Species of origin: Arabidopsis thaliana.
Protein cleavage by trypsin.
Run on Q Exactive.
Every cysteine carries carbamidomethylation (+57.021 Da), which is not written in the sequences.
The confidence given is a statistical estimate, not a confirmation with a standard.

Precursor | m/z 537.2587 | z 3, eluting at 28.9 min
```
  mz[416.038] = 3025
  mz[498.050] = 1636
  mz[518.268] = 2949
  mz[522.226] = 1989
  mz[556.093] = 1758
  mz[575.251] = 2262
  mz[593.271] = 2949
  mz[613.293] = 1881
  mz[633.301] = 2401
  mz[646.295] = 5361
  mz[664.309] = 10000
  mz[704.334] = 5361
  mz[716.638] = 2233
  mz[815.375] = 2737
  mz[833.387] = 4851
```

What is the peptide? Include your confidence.
HTPEGAALEADWNAK
Conf.: 0.99

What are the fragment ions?
ion	m/z
y4	518.268
y5	633.301
y6	704.334
y7	833.387
b5	522.226
b6	593.271
b7	664.309
y7-H2O	815.375
b6-H2O	575.251
b7-H2O	646.295

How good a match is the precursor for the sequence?
The computed m/z is 537.2584; the error is therefore +0.6 ppm.